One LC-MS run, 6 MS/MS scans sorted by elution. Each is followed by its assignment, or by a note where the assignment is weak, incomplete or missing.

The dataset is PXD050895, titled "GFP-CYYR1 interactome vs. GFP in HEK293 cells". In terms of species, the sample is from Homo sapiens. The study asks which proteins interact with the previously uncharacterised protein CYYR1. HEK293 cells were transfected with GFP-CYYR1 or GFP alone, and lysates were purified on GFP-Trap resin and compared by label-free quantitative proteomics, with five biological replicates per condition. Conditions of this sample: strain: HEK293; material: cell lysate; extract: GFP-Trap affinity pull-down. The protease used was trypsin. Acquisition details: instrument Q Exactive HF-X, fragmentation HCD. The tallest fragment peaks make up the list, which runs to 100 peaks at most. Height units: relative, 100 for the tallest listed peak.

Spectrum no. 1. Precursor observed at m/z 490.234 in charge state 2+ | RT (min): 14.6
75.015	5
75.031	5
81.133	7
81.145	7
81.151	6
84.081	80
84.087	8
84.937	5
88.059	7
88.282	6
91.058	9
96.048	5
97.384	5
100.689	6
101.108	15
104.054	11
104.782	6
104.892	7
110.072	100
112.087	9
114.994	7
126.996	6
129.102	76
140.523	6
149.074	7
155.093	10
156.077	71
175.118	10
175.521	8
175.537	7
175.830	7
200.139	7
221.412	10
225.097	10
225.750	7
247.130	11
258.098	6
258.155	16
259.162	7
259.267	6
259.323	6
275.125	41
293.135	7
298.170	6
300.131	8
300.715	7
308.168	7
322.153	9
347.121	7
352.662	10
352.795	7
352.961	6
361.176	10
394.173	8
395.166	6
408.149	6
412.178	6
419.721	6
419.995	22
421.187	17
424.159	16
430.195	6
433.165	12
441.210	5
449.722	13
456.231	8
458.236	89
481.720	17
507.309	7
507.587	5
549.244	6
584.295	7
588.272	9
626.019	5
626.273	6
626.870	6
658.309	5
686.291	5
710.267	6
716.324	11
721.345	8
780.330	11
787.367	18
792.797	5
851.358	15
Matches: {"KAQNSEM(+15.99)R": "strong"}
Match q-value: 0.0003
Protein match: Kinesin-like protein KIF2C (KIF2C, Q99661)
Protein's organism: Homo sapiens
Neutral mass: 978.453 Da
Order not shown by the fragments: Q3-E6
Assignments: K-NH3 immonium = 84.08; a1 = 101.11; M immonium = 104.05; R-NH3 immonium = 112.09; y1 = 175.12; b2 = 200.14; y2-CH4SO = 258.16; y2 = 322.15; b7-H2O^2+ = 394.17; precursor-CH4SO^2+ = 458.24; precursor-NH3^2+ = 481.72; y5-CH4SO = 588.27; b6 = 658.31; y6-CH4SO = 716.32; y6 = 780.33; y7-CH4SO = 787.37; y7 = 851.36

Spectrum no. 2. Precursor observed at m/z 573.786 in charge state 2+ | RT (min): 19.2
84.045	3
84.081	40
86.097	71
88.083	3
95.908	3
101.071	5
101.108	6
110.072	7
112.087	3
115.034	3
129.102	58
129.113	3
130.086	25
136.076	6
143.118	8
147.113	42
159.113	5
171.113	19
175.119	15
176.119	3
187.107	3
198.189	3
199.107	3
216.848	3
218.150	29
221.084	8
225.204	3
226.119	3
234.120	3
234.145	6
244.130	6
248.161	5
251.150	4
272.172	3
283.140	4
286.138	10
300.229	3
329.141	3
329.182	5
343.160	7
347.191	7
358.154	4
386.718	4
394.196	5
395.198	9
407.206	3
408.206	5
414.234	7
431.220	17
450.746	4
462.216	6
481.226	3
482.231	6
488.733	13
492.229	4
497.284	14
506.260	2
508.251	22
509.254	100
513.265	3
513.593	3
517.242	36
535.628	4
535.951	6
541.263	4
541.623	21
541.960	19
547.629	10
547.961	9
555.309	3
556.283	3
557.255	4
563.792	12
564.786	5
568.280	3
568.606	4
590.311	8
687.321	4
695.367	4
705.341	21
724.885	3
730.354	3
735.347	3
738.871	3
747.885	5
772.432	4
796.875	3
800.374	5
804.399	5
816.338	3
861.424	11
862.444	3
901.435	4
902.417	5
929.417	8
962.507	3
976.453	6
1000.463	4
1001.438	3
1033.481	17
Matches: {"LGDGVDKDEAK": "very strong"}
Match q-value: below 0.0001
Protein match: Cytochrome c oxidase assembly factor 7 (COA7, Q96BR5)
Protein's organism: Homo sapiens
Neutral mass: 1145.557 Da
Order not shown by the fragments: none
Assignments: E-H2O immonium = 84.05; K-NH3 immonium = 84.08; L/I immonium = 86.10; K immonium = 101.11; y1-H2O = 129.10; y1-NH3 = 130.09; a2 = 143.12; y1 = 147.11; b2 = 171.11; y2 = 218.15; internal DK = 244.13; b3 = 286.14; y3-H2O = 329.18; b4 = 343.16; y3 = 347.19; y7-NH3^2+ = 394.20; y8^2+ = 431.22; y4 = 462.22; y9^2+ = 488.73; y10^2+ = 517.24; b6 = 557.26; precursor-H2O^2+ = 564.79; y5 = 590.31; y6-H2O = 687.32; y6 = 705.34; b8 = 800.37; y7 = 804.40; y8 = 861.42; b9 = 929.42; y9 = 976.45; b10 = 1000.46; y10 = 1033.48

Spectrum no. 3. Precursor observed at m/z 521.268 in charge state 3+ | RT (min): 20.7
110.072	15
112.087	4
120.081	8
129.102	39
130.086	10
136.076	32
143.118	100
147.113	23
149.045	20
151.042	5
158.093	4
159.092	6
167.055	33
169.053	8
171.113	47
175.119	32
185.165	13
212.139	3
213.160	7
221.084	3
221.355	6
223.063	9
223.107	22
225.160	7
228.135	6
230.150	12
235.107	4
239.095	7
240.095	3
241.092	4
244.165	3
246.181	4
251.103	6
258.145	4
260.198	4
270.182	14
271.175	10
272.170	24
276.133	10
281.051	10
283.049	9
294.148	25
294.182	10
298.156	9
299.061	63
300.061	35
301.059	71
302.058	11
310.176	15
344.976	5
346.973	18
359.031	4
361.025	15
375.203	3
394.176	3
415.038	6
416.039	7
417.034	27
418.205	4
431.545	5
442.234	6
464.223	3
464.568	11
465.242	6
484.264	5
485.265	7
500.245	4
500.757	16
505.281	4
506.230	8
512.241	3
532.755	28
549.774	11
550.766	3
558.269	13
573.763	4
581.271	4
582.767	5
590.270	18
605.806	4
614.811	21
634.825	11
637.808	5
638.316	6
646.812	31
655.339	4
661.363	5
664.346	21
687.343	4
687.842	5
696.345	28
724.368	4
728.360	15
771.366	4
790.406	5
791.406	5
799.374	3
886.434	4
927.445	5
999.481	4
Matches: {"GLVLDHGARHPDM(+15.99)K": "very strong"}
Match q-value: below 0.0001
Neutral mass: 1560.782 Da
Order not shown by the fragments: G1-L2, G7-H10, P11-D12
Assignments: H immonium = 110.07; R-NH3 immonium = 112.09; y1-H2O = 129.10; y1-NH3 = 130.09; a2 = 143.12; y1 = 147.11; b2 = 171.11; y2-CH4SO = 230.15; b3 = 270.18; y2 = 294.15; y11^3+ = 431.55; y8^2+ = 464.22; y12^3+ = 464.57; internal VLDH = 465.24; y9-CH4SO^2+ = 500.76; y4 = 506.23; y9^2+ = 532.76; y10-CH4SO^2+ = 558.27; y10^2+ = 590.27; y11-CH4SO^2+ = 614.81; b12^2+ = 634.83; y11-H2O^2+ = 637.81; y11-H2O^2+ M+1 = 638.32; y11^2+ = 646.81; y12-CH4SO^2+ = 664.35; y12-H2O^2+ = 687.34; y12-H2O^2+ M+1 = 687.84; y12^2+ = 696.35; y8 = 927.45

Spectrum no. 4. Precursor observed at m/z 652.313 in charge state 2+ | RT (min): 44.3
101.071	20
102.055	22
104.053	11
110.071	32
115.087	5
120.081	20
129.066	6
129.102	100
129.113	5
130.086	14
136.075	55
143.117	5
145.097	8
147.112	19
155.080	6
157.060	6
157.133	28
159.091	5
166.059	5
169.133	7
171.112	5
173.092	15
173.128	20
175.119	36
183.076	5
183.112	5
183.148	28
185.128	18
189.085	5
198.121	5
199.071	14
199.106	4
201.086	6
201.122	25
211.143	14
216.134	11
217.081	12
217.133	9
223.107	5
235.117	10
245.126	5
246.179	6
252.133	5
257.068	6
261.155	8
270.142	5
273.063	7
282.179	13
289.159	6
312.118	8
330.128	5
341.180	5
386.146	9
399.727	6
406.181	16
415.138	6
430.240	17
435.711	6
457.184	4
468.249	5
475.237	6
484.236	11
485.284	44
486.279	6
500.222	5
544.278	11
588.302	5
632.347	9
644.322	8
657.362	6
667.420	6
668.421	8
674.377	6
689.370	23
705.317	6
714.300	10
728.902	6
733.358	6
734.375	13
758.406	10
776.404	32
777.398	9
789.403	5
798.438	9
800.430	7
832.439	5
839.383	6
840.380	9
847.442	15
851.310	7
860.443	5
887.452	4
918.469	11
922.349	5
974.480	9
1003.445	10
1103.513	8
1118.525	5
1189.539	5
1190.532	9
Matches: {"(+42.01)-ASESETLNPSAR": "strong"}
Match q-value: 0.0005
Protein match: Lysine-specific demethylase 4A (KDM4A, O75164)
Protein's organism: Homo sapiens
Neutral mass: 1302.611 Da
Order not shown by the fragments: P9-A11
Assignments: E immonium = 102.06; R immonium = 129.11; a2 = 173.09; y1 = 175.12; b2-H2O = 183.08; b2 = 201.09; b3-H2O = 312.12; b3 = 330.13; y4 = 430.24; y8-NH3^2+ = 435.71; y5 = 544.28; y6 = 657.36; y7 = 758.41; y8 = 887.45; y9 = 974.48; y10 = 1103.51; y11 = 1190.53

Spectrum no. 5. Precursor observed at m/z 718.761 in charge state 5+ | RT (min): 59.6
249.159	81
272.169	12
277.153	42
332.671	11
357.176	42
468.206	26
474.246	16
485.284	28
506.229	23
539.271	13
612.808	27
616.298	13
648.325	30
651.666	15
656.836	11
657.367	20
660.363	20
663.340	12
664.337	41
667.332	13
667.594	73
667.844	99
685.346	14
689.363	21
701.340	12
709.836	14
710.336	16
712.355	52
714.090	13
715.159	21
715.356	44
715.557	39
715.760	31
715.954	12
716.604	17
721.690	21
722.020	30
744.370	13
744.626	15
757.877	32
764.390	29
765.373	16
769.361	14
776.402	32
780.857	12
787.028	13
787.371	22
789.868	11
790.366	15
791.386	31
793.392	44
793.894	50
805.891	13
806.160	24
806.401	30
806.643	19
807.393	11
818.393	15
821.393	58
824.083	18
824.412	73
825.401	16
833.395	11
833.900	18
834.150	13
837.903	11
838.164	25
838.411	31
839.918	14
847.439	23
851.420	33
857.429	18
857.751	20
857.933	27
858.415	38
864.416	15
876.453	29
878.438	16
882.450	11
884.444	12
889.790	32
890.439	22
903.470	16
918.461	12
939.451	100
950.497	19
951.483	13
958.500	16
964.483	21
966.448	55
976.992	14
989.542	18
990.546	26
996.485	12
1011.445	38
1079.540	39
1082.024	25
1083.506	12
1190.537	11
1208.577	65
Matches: {"QIQDMLGLTKPAMPMQQARPAQPQEHPFASSR": "weak"}
Neutral mass: 3588.769 Da
Assignments: y6^2+ = 332.67; b4-NH3 = 468.21; y6 = 664.34; precursor-H2O^5+ = 715.16; precursor-NH3^5+ = 715.36; precursor-NH3^5+ M+1 = 715.56; precursor-NH3^5+ M+2 = 715.76; precursor-NH3^5+ M+3 = 715.95; y19^3+ = 721.69; y19^3+ M+1 = 722.02; y22^3+ = 821.39; y15^2+ = 839.92; y19^2+ = 1082.02

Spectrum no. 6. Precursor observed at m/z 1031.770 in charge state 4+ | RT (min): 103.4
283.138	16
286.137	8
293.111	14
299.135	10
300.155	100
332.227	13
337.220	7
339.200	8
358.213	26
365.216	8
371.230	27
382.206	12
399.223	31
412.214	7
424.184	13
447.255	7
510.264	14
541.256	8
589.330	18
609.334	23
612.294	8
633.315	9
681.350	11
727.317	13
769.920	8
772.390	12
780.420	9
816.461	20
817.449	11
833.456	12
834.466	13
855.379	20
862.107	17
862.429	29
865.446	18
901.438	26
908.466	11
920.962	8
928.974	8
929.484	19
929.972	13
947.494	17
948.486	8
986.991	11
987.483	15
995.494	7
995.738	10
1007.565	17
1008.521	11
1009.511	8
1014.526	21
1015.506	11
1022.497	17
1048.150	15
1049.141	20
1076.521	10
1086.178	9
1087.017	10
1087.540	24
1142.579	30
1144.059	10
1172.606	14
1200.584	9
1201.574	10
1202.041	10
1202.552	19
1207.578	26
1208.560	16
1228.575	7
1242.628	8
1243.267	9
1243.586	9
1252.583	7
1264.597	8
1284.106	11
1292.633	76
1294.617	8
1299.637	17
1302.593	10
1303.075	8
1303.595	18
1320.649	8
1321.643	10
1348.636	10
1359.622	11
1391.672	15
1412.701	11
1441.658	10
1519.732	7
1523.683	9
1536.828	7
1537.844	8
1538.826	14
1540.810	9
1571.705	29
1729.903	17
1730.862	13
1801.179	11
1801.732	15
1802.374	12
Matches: {"AIDVPGQVQVYELQPSNLEADQPLQAIMEMGAVAADKGK": "very strong"}
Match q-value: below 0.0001
Protein match: BAG family molecular chaperone regulator 3 (BAG3, O95817)
Protein's organism: Homo sapiens
Neutral mass: 4123.051 Da
Order not shown by the fragments: A1-D3, P5-Q7, Y11-E12, L13-Q14, P15-S16, N17-L18, P23-L24, Q25-A26, G31-V33, K37-K39
Assignments: internal PGQ = 283.14; internal PSN = 299.14; b3 = 300.16; y3 = 332.23; internal LQP = 339.20; a4 = 371.23; internal VPGQ = 382.21; b4 = 399.22; internal PSNL = 412.21; y4 = 447.26; internal PGQVQ = 510.26; internal PSNLE = 541.26; y6 = 589.33; internal PGQVQV = 609.33; internal PSNLEA = 612.29; b7 = 681.35; b8 = 780.42; y9 = 816.46; y25^3+ = 862.11; y17^2+ = 865.45; b9 = 908.47; y18-NH3^2+ = 920.96; y18^2+ = 929.48; y10 = 947.49; y19^2+ = 986.99; b10 = 1007.57; y20^2+ = 1022.50; y11 = 1076.52; y21^2+ = 1087.02; y23^2+ = 1200.58; y12 = 1207.58; y35^3+ = 1242.63; y25-NH3^2+ = 1284.11; y25^2+ = 1292.63; b12 = 1299.64; y13 = 1320.65; y13 M+1 = 1321.64; y15 = 1519.73; b14 = 1540.81; y17 = 1729.90